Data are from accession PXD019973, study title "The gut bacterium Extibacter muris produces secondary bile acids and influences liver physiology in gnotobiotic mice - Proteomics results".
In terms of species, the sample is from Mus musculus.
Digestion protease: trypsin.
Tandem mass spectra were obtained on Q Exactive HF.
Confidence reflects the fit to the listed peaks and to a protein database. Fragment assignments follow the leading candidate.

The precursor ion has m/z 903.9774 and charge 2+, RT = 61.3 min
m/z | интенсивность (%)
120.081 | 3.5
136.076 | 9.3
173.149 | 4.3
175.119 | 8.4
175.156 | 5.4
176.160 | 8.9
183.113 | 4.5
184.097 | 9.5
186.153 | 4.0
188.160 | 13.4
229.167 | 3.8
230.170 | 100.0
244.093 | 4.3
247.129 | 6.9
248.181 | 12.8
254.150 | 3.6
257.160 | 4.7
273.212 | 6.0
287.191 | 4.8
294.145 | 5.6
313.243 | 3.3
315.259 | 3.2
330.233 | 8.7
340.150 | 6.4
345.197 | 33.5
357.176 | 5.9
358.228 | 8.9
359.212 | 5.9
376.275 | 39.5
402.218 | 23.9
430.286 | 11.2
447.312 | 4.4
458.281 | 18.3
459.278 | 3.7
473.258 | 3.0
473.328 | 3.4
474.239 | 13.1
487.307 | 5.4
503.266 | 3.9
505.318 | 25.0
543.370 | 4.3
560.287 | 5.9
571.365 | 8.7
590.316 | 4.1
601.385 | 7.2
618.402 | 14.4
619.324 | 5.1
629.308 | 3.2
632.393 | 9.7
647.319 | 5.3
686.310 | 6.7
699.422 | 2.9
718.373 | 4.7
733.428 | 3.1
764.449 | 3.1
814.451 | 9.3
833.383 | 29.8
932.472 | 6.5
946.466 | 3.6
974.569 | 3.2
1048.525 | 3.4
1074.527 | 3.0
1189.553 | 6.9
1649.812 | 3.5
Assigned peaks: 230.170 is tag ion, 287.191 is b1, 357.176 is internal DIQ, 376.275 is y1, 402.218 is b2, 487.307 is y2-H2O, 503.266 is b3, 505.318 is y2, 560.287 is b4, 618.402 is y3, 619.324 is a5, 629.308 is b5-H2O, 647.319 is b5, 733.428 is y4, 833.383 is b7, 946.466 is b8, 974.569 is y6, 1074.527 is b9, 1189.553 is b10
Leading candidate: (tmt)-GDTGSADIQDLEK(tmt)
Confidence: secure, 99%
Mods: a TMT 6/10/11-plex tag on the N-terminus and a TMT 6/10/11-plex tag on K13; Chemical formula: C70[13C]8H129N17[15N]2O29; Theoretical neutral mass: 1805.9413 Da; Explained intensity: 48%; Bonds covered: 11 of 12; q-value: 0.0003; Source protein: Signal recognition particle receptor subunit beta (Srprb, P47758); Position in protein: 251-263; Taxon: Mus musculus